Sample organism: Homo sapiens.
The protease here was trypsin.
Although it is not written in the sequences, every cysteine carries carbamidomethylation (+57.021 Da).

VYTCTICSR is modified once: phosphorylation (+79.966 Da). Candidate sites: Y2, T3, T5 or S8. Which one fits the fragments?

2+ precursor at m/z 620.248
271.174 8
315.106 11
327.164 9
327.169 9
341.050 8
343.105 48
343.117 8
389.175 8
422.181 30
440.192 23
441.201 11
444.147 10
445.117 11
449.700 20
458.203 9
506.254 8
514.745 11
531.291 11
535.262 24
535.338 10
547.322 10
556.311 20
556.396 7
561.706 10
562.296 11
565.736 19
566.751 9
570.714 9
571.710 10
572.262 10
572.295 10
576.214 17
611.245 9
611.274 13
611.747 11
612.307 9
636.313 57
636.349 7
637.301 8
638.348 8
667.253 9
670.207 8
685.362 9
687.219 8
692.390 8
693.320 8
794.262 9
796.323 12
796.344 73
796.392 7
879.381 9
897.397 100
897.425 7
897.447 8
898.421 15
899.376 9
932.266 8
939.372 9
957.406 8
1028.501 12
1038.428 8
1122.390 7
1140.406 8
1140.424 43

Result: site Y2, VY[+79.9663]TCTICSR. b2 at 343.105 and y7 at 897.397: consistent with Y2, not with T3. The ions y5 at 636.313, y6 at 796.344 and y7 at 897.397 fit Y2 and not T5. Fits Y2, not S8: y5 at 636.313, y6 at 796.344 and y7 at 897.397.

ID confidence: near certain
Fragment matches:
315.11 a2
343.11 b2
422.18 y3
440.19 y7-H2O^2
535.26 y4
561.71 y8-H2O^2
570.71 y8^2
611.25 parent-H2O^2
611.75 parent-H2O^2 13C
636.31 y5
687.22 b5-H2O
796.34 y6
879.38 y7-H2O
897.40 y7
1140.42 y8